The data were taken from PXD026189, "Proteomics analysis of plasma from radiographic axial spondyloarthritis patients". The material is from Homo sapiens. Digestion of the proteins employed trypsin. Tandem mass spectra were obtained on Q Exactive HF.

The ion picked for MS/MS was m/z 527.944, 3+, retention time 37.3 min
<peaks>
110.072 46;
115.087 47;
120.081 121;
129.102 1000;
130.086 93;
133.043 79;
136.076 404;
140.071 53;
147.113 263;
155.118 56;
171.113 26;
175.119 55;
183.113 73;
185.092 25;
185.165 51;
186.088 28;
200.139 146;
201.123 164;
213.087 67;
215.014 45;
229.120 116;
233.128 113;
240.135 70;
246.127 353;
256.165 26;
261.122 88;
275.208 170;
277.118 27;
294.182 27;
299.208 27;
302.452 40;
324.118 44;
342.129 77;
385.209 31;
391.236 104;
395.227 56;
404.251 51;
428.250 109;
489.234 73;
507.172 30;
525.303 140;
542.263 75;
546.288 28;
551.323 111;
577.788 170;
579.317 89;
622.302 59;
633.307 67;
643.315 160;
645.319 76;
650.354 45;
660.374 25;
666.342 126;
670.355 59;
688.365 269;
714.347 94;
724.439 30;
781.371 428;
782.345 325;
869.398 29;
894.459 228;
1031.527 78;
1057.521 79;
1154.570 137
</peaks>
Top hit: AKVQ[+0.9840]PYLDDFQ[+0.9840]KK 99%
Monoisotopic mass: 1580.8086 Da
Bond coverage: 11 of 12
Peak assignments: 147.113 y1; 275.208 y2; 404.251 y3; 551.323 y4; 666.342 y5; 781.371 y6; 894.459 y7; 1057.521 y8; 1154.570 y9; 577.788 y9 2+; 200.139 b2; 299.208 b3; 428.250 b4; 525.303 b5; 688.365 b6; 129.102 y1-H2O; 130.086 y1-NH3; 633.307 y10-H2O 2+; 183.113 b2-NH3; 670.355 b6-H2O; 660.374 a6; 201.123 internal VQ[+0.9840]-CO; 229.120 internal VQ[+0.9840]; 233.128 internal PY-CO; 261.122 internal PY; 277.118 internal FQ[+0.9840]; 489.234 internal VQ[+0.9840]PY; 507.172 internal DDFQ[+0.9840]; 120.081 immonium F; 136.076 immonium Y